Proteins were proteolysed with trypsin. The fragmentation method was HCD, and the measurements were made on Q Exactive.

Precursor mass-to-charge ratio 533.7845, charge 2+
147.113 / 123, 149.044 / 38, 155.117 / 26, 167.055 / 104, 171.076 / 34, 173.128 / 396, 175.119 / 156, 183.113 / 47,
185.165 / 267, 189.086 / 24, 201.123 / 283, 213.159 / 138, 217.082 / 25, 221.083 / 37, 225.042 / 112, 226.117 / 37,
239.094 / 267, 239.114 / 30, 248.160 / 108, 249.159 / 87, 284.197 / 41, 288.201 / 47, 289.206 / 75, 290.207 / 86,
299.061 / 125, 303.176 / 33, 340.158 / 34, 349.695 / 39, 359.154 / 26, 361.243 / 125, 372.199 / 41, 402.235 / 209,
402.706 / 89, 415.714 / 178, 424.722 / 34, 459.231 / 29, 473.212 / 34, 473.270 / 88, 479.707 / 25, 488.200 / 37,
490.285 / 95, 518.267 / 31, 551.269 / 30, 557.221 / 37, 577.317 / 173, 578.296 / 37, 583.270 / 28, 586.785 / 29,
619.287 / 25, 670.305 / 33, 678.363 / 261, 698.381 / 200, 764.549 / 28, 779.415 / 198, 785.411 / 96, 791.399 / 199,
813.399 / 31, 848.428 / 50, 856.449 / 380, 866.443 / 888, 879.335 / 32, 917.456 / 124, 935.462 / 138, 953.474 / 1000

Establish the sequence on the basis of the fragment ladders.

The uncharged mass of the precursor at m/z 533.7845 (2+) is 1065.554 Da.

Starting from water plus a proton (19.018), the y series reads from the C-terminus:
y1 147.113: +128.095 = K
y2 248.160: +101.047 = T
y3 361.243: +113.083 = L/I
y4 490.285: +129.042 = E
y5 577.317: +87.032 = S
y6 678.363: +101.046 = T
y7 779.415: +101.052 = T
y8 866.443: +87.028 = S
y9 953.474: +87.031 = S
Gap from the last y ion to MH+: 113.09 = L/I

Matched to ISSTTSELTK, 1065.555 Da calc. Caveat: nothing in these steps tells L from I.

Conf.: very strong, 99%
Interpreted peaks:
y9: 953.474
y8: 866.443
a2: 173.128
b2: 201.123
y6: 678.363
y7: 779.415
y5: 577.317
y9-H2O: 935.462
y3: 361.243
y1: 147.113
y2: 248.160
y4: 490.285
y8-H2O: 848.428
b2-H2O: 183.113
ST-H2O internal: 171.076
y8-H2O^2+: 424.722
SE internal: 217.082
ST internal: 189.086